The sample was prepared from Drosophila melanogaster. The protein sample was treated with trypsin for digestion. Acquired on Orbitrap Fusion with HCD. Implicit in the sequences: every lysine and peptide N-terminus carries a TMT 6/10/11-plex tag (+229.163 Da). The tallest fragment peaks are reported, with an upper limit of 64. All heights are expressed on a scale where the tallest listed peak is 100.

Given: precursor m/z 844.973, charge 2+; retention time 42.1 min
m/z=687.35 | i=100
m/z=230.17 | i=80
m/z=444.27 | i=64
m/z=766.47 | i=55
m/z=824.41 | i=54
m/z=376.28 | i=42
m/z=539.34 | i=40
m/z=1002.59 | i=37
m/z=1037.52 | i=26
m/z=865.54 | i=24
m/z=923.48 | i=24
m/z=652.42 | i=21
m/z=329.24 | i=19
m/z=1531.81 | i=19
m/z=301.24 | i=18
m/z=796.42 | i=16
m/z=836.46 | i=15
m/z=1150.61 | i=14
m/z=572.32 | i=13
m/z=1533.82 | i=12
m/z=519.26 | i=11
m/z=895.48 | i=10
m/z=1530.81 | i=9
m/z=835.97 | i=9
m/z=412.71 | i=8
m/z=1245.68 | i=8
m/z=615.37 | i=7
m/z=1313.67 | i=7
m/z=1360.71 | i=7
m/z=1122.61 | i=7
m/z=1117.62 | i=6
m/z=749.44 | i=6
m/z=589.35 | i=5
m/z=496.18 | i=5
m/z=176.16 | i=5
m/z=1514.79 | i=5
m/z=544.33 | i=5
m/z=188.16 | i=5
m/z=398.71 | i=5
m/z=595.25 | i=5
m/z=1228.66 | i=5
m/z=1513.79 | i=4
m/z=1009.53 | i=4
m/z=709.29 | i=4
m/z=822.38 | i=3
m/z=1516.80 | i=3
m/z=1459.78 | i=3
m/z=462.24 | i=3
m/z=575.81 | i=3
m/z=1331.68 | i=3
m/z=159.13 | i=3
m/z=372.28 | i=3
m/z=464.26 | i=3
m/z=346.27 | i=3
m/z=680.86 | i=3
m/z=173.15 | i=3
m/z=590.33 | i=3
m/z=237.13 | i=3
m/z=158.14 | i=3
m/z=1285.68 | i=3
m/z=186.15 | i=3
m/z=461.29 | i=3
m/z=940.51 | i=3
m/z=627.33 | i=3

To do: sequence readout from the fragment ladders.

A neutral mass of 1687.931 Da follows from the precursor at m/z 844.973 with charge 2+.

Series: y; read from: C-terminus; start: water plus a proton (19.018):
y1 376.28: +357.26 = K(+229.16)
y2 539.34: +163.06 = Y
y3 652.42: +113.08 = L/I
y4 766.47: +114.05 = N
y5 865.54: +99.07 = V
y6 1002.59: +137.05 = H
y7 1117.62: +115.03 = D
y8 1245.68: +128.06 = Q
y9 1360.71: +115.03 = D
From the last y ion to the intact peptide (MH+): 328.23 = V with the terminal +229.16

b fragments, read from the N-terminus, starting with one proton (1.007):
b1 329.24: +328.23 = V with the terminal +229.16
b2 444.27: +115.03 = D
b3 572.32: +128.05 = Q
b4 687.35: +115.03 = D
b5 824.41: +137.06 = H
b6 923.48: +99.07 = V
b7 1037.52: +114.04 = N
b8 1150.61: +113.09 = L/I
b9 1313.67: +163.06 = Y
Remaining mass between the last b ion and MH+ - H2O: 357.26 = K(+229.16)

The peptide comes out as VDQDHVNLYK, calculated mass 1687.930 Da. Caveat: nothing in these steps tells L from I.

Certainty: confident
Peak assignments:
y1	376.28
y2	539.34
y3	652.42
y4	766.47
y5	865.54
y6	1002.59
y7	1117.62
y8	1245.68
y9	1360.71
y9++	680.86
b1	329.24
b2	444.27
b3	572.32
b4	687.35
b5	824.41
b5++	412.71
b6	923.48
b6++	462.24
b7	1037.52
b7++	519.26
b8	1150.61
b8++	575.81
b9	1313.67
y4-NH3	749.44
y8-NH3	1228.66
a1	301.24
a3	544.33
a5	796.42
a6	895.48
a7	1009.53
a8	1122.61
a9	1285.68
precursor-H2O++	835.97
precursor-NH3++	836.46
internal HV	237.13
internal HVNL	464.26
internal DQDH	496.18
tag ion	230.17